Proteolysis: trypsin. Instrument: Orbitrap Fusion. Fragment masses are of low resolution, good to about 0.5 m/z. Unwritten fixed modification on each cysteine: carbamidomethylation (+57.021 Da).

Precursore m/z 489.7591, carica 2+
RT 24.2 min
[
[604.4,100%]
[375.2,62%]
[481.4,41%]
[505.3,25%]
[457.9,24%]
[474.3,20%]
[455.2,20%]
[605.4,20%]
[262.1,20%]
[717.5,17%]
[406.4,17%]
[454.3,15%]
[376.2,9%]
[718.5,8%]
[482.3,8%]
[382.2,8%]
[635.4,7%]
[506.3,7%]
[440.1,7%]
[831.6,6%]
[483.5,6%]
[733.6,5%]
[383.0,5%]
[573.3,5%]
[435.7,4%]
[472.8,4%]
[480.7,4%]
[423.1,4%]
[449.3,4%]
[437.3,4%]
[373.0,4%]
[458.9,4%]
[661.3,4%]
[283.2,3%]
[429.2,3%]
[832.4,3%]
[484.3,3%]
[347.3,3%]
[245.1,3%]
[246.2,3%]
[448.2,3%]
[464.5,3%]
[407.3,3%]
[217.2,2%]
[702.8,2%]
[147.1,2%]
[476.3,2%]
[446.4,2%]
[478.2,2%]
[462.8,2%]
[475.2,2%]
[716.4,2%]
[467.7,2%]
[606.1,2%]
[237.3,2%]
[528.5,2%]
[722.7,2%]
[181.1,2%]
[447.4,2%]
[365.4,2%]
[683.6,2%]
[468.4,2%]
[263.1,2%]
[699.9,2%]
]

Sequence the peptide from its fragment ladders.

The precursor at m/z 489.7591 with charge 2+ has a neutral mass of 977.504 Da.

Starting from water plus a proton (19.018), the y series reads from the C-terminus:
y1 147.1: +128.1 = K/Q
y2 246.2: +99.1 = V
y3 406.4: +160.2 = C(+57.02)
y4 505.3: +98.9 = V
y5 604.4: +99.1 = V
y6 717.5: +113.1 = L/I
y7 831.6: +114.1 = N
Subtracting the last y ion from MH+: 146.9 = perhaps F, or M(+15.99)

b ladder from the N-terminus, baseline proton = 1.007:
b2 262.1: +261.1 = a gap that may be C(+57.02) + T, or F + N, or M(+15.99) + N (this step gives no order)
b3 375.2: +113.1 = L/I
b4 474.3: +99.1 = V
b5 573.3: +99.0 = V
b7 832.4: +259.1 = a gap that may be C(+57.02) + V, or K/Q + M (this step gives no order)
The whole peptide (MH+ - H2O) lies 128.1 above the last b ion, matching K/Q

So far the sequence reads [146.9]NLVVCV(K/Q), with masses in place of the unread parts. L = Leu or Ile.

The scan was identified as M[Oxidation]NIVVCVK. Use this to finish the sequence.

146.9 = M[Oxidation] (calculated 147.035)
Peptide mass: 977.504 Da (calculated).

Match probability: 0.99
Annotated peaks: {"y1": 147.1, "y2": 246.2, "y3": 406.4, "y4": 505.3, "y5": 604.4, "y6": 717.5, "y7": 831.6, "b2": 262.1, "b3": 375.2, "b4": 474.3, "b5": 573.3, "b7": 832.4, "b2-17": 245.1, "b6-17": 716.4, "a3": 347.3, "b3 13C": 376.2, "y3 13C": 407.3, "b4 13C": 475.2, "y4 13C": 506.3, "y5 13C": 605.4, "y6 13C": 718.5}